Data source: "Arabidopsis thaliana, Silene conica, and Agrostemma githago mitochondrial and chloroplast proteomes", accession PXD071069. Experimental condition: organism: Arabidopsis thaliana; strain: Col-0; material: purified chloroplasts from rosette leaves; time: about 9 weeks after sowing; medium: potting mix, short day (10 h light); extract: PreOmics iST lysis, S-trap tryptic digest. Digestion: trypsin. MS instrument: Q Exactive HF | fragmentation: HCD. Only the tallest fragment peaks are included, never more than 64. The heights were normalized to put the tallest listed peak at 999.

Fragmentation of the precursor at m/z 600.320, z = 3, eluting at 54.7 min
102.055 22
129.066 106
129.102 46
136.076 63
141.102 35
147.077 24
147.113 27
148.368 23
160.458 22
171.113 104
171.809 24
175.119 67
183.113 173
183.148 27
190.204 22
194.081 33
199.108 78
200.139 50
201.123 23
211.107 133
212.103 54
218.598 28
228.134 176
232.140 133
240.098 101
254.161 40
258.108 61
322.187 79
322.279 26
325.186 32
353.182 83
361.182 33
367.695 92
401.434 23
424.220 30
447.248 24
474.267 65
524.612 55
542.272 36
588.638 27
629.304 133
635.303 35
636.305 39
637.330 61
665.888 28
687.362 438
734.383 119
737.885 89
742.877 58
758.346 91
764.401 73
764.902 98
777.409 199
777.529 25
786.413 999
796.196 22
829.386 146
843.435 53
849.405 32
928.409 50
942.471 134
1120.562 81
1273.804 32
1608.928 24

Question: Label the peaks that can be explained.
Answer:
m/z 175.12: y(1)+
m/z 232.14: y(2)+
m/z 361.18: y(3)+
m/z 474.27: y(4)+
m/z 637.33: y(5)+
m/z 734.38: y(6)+
m/z 367.70: y(6)++
m/z 1120.56: y(10)+
m/z 687.36: y(12)++
m/z 737.89: y(13)++
m/z 786.41: y(14)++
m/z 524.61: y(14)+++
m/z 843.44: y(15)++
m/z 228.13: b(2)+
m/z 325.19: b(3)+
m/z 777.41: y(14)-H2O++
m/z 211.11: b(2)-NH3+
m/z 200.14: a(2)+
m/z 171.11: PT-CO internal
m/z 199.11: PT internal
m/z 212.10: NP internal
m/z 254.16: PR internal
m/z 102.06: Imm-E
m/z 136.08: Imm-Y

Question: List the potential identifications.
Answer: LNPTPRPTTSPYLEGR 0.99